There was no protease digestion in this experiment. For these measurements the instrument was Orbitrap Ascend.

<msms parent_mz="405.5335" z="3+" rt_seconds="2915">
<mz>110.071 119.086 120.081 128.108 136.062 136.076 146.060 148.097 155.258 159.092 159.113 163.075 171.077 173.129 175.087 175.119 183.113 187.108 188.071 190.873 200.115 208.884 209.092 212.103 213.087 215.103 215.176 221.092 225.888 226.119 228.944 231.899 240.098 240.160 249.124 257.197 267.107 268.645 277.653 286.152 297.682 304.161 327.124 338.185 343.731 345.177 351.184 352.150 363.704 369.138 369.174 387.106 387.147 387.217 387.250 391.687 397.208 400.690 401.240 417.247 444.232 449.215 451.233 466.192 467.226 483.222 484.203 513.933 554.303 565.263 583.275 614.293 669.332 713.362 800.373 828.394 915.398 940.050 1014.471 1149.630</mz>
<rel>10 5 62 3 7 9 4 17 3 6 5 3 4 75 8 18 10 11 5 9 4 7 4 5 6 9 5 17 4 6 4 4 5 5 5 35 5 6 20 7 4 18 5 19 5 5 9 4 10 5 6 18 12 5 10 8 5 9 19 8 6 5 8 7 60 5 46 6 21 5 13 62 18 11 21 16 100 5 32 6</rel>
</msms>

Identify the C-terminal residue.
Arginine, symbol R.

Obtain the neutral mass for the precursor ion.
Computed: 1213.579 Da. Method: (m/z − 1.00728) × 3.

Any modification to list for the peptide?
No, nothing to report.

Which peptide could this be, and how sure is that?
  TVVDMDHIER (99%)

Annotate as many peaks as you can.
110.071 is imm(H), 173.129 is a2, 175.119 is y1, 183.113 is b2-H2O, 277.653 is y4(2+), 286.152 is y2-H2O, 304.161 is y2, 391.687 is y6-H2O(2+), 397.208 is b4-H2O, 400.690 is y6(2+), 417.247 is y3, 554.303 is y4, 669.332 is y5, 800.373 is y6, 915.398 is y7, 1014.471 is y8
Probable second peptide in the scan: QEKDVFERY (3+, m/z 405.20): 338.185 is y2, 467.226 is y3, 614.293 is y4, 713.362 is y5, 828.394 is y6